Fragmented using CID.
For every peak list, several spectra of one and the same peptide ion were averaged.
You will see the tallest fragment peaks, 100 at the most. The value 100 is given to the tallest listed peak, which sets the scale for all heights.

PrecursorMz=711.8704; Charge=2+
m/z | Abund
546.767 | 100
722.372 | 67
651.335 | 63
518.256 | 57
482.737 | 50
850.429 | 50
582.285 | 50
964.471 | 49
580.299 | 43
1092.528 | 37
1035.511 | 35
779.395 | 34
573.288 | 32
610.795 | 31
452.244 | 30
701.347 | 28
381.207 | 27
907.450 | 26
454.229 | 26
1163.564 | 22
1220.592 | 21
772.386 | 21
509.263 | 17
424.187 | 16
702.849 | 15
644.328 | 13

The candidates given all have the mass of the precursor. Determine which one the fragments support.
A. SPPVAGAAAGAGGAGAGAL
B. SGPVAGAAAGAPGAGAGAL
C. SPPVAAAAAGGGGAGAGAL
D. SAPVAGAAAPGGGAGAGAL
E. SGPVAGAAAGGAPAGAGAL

Option A.

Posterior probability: 99%
Ion assignments: y8 = 573.288 | y9 = 644.328 | y10 = 701.347 | y11 = 772.386 | b4 = 381.207 | b5 = 452.244 | b6 = 509.263 | b7 = 580.299 | b8 = 651.335 | b9 = 722.372 | b10 = 779.395 | b11 = 850.429 | b12 = 907.450 | b13 = 964.471 | b14 = 1035.511 | b15 = 1092.528 | b16 = 1163.564 | b17 = 1220.592 | precursor-H2O++ = 702.849